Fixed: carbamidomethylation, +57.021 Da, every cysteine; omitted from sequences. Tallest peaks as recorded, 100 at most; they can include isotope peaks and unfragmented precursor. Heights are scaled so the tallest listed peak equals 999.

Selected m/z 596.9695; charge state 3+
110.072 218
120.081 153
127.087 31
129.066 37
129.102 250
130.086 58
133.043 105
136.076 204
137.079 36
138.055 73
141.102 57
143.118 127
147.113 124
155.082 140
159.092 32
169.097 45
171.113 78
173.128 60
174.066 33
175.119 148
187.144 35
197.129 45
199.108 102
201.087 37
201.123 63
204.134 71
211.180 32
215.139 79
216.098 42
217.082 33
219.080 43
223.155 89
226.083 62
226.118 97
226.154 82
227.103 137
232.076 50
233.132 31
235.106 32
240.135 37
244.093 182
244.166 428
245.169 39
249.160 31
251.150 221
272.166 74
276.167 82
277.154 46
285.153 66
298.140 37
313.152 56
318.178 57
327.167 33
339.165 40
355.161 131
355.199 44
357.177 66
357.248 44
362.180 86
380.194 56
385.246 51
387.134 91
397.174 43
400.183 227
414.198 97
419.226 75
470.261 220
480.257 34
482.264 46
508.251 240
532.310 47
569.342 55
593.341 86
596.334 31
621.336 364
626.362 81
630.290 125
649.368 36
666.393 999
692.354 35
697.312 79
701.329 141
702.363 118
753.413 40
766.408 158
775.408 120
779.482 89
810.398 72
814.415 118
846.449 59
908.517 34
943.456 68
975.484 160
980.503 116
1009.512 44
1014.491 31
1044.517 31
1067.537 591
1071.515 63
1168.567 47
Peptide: HLEQLPGAELACPEPK
Chance of being right: 0.99
Not ruled out: -
Mods: only the fixed ones; Calculated monoisotopic mass: 1787.8876 Da; Matched intensity: 39%; Measured neutral mass: 1787.887 Da; Order not shown by the fragments: H1-L2, P13-E14
Assignments: 110.072 (imm H), 129.102 (y1-H2O), 130.086 (y1-NH3), 133.043 (imm C(cam)), 147.113 (y1), 223.155 (a2), 226.118 (internal-PGA), 226.154 (y2-H2O), 244.166 (y2), 245.169 (y2 M+1), 251.150 (b2), 355.161 (internal-PGAE), 355.199 (y3-H2O), 362.180 (b3-H2O), 380.194 (b3), 387.134 (internal-CPE), 470.261 (y4), 480.257 (a4), 508.251 (b4), 593.341 (a5), 621.336 (b5), 630.290 (y5), 701.329 (y6), 775.408 (b7), 814.415 (y7), 846.449 (b8), 943.456 (y8), 975.484 (b9), 1014.491 (y9), 1071.515 (y10), 1168.567 (y11)

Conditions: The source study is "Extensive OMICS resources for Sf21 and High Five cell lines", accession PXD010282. Species in the dataset: Spodoptera frugiperda and Trichoplusia ni. Digested with trypsin. Fragment m/z values are singly charged equivalents where a charge could be assigned, and as recorded otherwise.